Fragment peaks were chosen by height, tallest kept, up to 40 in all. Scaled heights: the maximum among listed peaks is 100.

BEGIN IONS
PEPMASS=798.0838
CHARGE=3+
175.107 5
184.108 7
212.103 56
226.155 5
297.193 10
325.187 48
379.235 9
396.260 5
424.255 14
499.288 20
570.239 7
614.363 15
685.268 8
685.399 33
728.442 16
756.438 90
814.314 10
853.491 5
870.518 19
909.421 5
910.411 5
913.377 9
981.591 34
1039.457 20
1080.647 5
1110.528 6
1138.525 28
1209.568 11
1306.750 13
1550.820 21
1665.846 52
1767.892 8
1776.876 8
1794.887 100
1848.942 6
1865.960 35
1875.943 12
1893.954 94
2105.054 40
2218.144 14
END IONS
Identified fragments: y2 +VG 175.107, y5 +PNL 499.288, b6 614.363, b7 +A 685.399, b8 +A 756.438, b9 +P 853.491, b10 +K 981.591, b13 +PLD 1306.750, b15 +ED 1550.820, b16 +D 1665.846, b17 +E 1794.887, b18 +V 1893.954, b20 +PN 2105.054, b21 +L 2218.144, b17-H2O 1776.876, b18-H2O 1875.943, a8 728.442, a18 1865.960, int PN-CO 184.108, int PN 212.103, int PK 226.155, int APK 297.193, int PNL 325.187, int VPNL 424.255, int PLDED 570.239, int PLDEDD 685.268
Potential peptides:
1. RLASSVAAPKPLDEDDEVPNLVG	99%
Modified residues: none
Theoretical neutral mass: 2391.2282 Da
Cleavages seen: 12 of 22
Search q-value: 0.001
Observed mass: 2391.230 Da

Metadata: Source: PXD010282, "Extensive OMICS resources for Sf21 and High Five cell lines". Species listed for the study: Spodoptera frugiperda and Trichoplusia ni. Proteins were cut into peptides with trypsin. The peak lists were processed by MaxQuant, which moves fragments of known charge to their 1+ m/z.